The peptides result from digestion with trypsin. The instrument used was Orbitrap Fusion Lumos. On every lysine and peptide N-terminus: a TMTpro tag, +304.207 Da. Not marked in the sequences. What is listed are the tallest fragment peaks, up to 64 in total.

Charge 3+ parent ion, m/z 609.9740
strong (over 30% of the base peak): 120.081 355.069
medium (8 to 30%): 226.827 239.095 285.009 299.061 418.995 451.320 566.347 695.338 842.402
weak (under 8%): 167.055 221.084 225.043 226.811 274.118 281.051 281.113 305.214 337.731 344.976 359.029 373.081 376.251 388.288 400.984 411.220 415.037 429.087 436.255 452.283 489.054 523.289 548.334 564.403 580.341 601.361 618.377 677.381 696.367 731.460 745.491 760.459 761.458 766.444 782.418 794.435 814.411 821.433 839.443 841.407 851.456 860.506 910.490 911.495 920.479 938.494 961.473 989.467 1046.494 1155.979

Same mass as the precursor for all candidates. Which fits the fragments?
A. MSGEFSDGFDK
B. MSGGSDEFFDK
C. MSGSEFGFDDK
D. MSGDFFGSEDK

D
Match counts for b and y ions: 4 for A, 4 for B, 4 for C and 10 for D.

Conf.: confident, 99%
Marked peaks: immonium F 120.08; b4 695.34; b5 842.40; y2 566.35; y1 451.32; y5 839.44; b1 436.26; a5 814.41; y4 782.42; whole tag 305.21; y5-H2O 821.43; b6 989.47; y5-H2O 2+ 411.22; b7 1046.49; a6 961.47; b2 523.29; y3-H2O 677.38; y2-H2O 548.33